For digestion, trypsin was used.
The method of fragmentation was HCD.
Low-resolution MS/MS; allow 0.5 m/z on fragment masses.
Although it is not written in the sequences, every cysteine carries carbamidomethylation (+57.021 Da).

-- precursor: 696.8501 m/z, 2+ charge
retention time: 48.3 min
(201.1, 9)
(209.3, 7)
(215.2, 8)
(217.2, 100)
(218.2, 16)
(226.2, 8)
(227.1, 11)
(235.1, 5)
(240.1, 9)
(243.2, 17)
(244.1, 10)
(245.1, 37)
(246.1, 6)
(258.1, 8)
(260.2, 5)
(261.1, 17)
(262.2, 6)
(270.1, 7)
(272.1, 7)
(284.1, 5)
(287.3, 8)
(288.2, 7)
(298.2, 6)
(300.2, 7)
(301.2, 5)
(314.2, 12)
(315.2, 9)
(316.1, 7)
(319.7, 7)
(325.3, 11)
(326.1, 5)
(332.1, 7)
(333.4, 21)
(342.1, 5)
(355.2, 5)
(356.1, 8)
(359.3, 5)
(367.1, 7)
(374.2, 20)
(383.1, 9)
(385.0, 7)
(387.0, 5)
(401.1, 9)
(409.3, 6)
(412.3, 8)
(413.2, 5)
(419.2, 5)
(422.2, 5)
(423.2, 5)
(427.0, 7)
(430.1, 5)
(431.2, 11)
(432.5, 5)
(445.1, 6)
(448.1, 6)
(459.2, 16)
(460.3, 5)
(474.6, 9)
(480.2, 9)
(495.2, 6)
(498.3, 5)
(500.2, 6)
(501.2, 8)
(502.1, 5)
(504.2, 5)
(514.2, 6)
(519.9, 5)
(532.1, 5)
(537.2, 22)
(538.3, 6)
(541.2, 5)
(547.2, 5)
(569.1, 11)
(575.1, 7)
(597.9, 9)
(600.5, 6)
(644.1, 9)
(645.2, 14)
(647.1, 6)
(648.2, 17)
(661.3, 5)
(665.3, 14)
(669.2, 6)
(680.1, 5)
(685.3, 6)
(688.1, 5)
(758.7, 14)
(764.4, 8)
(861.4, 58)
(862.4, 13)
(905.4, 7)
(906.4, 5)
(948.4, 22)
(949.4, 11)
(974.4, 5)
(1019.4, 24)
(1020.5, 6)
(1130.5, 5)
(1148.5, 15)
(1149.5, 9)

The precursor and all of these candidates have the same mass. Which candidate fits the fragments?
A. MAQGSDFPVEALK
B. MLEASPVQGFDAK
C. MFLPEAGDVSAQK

It is B, MLEASPVQGFDAK.

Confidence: 90%
Peaks accounted for:
* 201.1 = y2-NH3
* 217.2 = a2
* 227.1 = b2-H2O
* 245.1 = b2
* 333.4 = y6^2+
* 356.1 = b3-H2O
* 374.2 = b3
* 431.2 = y8^2+
* 445.1 = b4
* 474.6 = y9^2+
* 480.2 = y4
* 504.2 = a5
* 514.2 = b5-H2O
* 537.2 = y5
* 538.3 = y5 13C
* 665.3 = y6
* 764.4 = y7
* 861.4 = y8
* 862.4 = y8 13C
* 948.4 = y9
* 949.4 = y9 13C
* 1019.4 = y10
* 1020.5 = y10 13C
* 1130.5 = y11-H2O
* 1148.5 = y11
* 1149.5 = y11 13C